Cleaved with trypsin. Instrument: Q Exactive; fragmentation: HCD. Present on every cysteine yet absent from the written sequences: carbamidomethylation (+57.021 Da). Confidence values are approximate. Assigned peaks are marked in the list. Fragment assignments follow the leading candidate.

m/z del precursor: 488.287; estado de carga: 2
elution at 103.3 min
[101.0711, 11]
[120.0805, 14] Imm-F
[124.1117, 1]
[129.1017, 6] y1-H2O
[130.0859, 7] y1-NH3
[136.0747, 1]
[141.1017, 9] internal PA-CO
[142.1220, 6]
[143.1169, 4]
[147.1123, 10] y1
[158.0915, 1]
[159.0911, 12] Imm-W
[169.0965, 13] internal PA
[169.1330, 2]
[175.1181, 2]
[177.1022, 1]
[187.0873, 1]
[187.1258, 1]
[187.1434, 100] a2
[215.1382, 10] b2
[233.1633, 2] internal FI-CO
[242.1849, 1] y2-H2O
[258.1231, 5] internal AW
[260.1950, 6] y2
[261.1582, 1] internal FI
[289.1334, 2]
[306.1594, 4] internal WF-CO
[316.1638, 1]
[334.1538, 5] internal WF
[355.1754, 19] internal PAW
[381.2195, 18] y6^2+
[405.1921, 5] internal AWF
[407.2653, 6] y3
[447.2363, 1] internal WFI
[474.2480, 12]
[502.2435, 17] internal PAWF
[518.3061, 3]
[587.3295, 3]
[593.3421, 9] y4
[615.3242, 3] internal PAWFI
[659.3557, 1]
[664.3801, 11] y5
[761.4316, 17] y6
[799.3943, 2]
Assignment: TIPAWFIK (confidence 0.99)
Formula: C50H74N10O10
Calculated mass: 974.5589 Da
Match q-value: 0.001
Protein: Isoleucine--tRNA ligase, cytoplasmic (DASC09_033390, A0AAV5QNI8)
Residues: 414-421
Observed mass: 974.559 Da
Order not fixed by the main ion series: T1-I2